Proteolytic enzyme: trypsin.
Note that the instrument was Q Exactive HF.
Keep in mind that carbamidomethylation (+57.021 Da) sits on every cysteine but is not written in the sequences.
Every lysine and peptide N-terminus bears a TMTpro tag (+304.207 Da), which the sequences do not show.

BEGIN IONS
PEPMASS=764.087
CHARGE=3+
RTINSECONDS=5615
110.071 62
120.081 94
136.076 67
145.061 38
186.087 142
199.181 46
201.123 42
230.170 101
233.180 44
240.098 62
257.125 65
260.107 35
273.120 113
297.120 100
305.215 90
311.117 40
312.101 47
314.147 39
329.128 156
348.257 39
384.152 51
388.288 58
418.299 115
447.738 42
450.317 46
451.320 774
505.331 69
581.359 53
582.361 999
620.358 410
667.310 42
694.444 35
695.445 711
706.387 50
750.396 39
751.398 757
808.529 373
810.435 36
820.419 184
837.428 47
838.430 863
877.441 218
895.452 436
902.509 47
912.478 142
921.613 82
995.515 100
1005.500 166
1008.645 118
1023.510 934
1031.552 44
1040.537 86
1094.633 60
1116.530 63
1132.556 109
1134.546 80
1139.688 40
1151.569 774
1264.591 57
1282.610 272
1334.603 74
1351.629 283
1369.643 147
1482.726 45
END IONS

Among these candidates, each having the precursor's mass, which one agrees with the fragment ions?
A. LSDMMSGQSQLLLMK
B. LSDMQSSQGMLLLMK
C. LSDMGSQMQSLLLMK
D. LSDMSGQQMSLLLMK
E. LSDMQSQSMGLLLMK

D, LSDMSGQQMSLLLMK. The number of matched b and y ions is 11 for A, 11 for B, 15 for C, 18 for D and 11 for E.

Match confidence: 0.99
Ion assignments: 145.061 [int(SG)], 186.087 [int(GQ)], 201.123 [int(SL)], 257.125 [int(QQ)], 260.107 [int(QM)], 273.120 [int(SGQ)], 305.215 [whole tag], 314.147 [int(GQQ)], 418.299 [b1], 451.320 [y1], 505.331 [b2], 582.361 [y2], 620.358 [b3], 695.445 [y3], 751.398 [b4], 808.529 [y4], 810.435 [a5], 820.419 [b5-H2O], 838.430 [b5], 877.441 [b6-H2O], 895.452 [b6], 921.613 [y5], 995.515 [a7], 1005.500 [b7-H2O], 1008.645 [y6], 1023.510 [b7], 1134.546 [b8-NH3], 1139.688 [y7], 1151.569 [b8], 1264.591 [b9-H2O], 1282.610 [b9], 1351.629 [b10-H2O], 1369.643 [b10], 1482.726 [b11]